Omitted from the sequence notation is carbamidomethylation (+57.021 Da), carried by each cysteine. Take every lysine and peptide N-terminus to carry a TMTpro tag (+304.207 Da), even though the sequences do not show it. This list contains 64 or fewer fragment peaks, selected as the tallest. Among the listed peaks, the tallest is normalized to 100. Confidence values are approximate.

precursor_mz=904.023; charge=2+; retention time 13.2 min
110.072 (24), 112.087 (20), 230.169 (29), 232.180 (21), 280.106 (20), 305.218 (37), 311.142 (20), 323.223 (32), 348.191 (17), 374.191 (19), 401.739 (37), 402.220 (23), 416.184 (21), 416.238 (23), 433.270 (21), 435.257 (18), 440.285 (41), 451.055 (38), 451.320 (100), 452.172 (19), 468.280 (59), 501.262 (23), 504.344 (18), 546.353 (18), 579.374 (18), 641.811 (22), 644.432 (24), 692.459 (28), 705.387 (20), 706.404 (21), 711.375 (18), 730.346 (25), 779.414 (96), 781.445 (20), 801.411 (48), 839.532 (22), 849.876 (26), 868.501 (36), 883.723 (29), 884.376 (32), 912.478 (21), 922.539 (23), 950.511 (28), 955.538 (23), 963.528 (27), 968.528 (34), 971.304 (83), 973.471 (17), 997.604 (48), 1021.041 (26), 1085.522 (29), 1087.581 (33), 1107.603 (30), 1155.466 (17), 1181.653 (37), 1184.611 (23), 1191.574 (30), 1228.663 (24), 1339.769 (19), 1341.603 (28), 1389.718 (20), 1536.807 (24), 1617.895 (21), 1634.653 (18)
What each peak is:
451.32  y1 +K
579.37  y2 +Q
692.46  y3 +L
839.53  y4 +F
997.60  y6 +AS
1339.77  y9 +WGV
468.28  b1 +Y
711.38  b3 +WG
968.53  b6 +VAS
1228.66  b8 +FL
950.51  b6-H2O
440.29  a1
348.19  internal SFL
Ranked matches:
1) YWGVASFLQK (prob. 99%)
Chemical formula: C75[13C]14H133N15[15N]4O20 | Monoisotopic mass: 1806.0325 Da | Share of listed intensity explained: 25% | Bonds covered: 7 of 9 | Protein: Retinol-binding protein 4 (RBP4, P02753)

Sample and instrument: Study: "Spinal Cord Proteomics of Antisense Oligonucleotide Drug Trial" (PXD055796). Sample: Homo sapiens. The sample: run type: fraction series; material: spinal cord tissue; extract: high-pH reversed-phase peptide fraction; fraction: 49. Peptides were produced with trypsin as the protease. Fragmentation: HCD; instrument: Orbitrap Astral.